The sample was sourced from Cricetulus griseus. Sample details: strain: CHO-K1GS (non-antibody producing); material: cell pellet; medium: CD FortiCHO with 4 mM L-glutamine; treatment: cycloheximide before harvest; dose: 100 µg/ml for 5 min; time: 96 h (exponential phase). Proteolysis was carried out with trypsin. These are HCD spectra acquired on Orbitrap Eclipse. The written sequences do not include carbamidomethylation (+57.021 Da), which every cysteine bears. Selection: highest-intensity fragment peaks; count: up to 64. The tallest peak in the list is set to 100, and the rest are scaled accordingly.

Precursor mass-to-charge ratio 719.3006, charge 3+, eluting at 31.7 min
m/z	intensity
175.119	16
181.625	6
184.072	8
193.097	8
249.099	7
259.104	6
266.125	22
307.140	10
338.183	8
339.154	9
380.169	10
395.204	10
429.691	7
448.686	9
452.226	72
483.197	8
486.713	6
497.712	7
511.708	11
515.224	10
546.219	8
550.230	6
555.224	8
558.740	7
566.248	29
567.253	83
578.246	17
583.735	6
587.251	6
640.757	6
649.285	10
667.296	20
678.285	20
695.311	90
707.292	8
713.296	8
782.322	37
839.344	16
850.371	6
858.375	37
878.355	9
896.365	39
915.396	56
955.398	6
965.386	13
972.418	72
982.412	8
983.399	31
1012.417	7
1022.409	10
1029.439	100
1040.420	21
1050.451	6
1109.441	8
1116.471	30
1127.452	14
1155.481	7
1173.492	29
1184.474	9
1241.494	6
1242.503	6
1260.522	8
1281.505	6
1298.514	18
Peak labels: [(175.12, "y1 +R"), (338.18, "y2 +Y"), (395.20, "y3 +G"), (452.23, "y4 +G"), (567.25, "y5 +D"), (695.31, "y6 +Q"), (858.38, "y7 +Y"), (429.69, "y7(2+)"), (915.40, "y8 +G"), (972.42, "y9 +G"), (486.71, "y9(2+)"), (1029.44, "y10 +G"), (515.22, "y10(2+)"), (1116.47, "y11 +S"), (558.74, "y11(2+)"), (1173.49, "y12 +G"), (587.25, "y12(2+)"), (1260.52, "y13 +S"), (266.13, "b2 +HQ"), (380.17, "b4 +GG"), (566.25, "b5 +W"), (667.30, "b6 +T"), (782.32, "b7 +D"), (839.34, "b8 +G"), (896.37, "b9 +G"), (448.69, "b9(2+)"), (983.40, "b10 +S"), (1040.42, "b11 +G"), (1127.45, "b12 +S"), (1184.47, "b13 +G"), (1241.49, "b14 +G"), (1298.51, "b15 +G"), (550.23, "y5-17"), (678.29, "y6-17"), (339.15, "y6-18(2+)"), (955.40, "y9-17"), (1012.42, "y10-17"), (1155.48, "y12-18"), (578.25, "y12-18(2+)"), (249.10, "b2-17"), (649.29, "b6-18"), (878.36, "b9-18"), (965.39, "b10-18"), (483.20, "b10-18(2+)"), (1022.41, "b11-18"), (511.71, "b11-18(2+)"), (1109.44, "b12-18"), (555.22, "b12-18(2+)"), (583.74, "b13-18(2+)"), (640.76, "b15-18(2+)"), (713.30, "p-18(3+)"), (259.10, "internal GGSG"), (1242.50, "b14 isotope")]
Likeliest peptide: HQGGWTDGGSGSGGGYQDGGYR
Confidence in the match: confident, 99%
Modifications: none; Elemental formula: C89H122N30O34; Calculated monoisotopic mass: 2154.8740 Da; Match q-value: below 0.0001; Stretches of unproven order: H1-Q2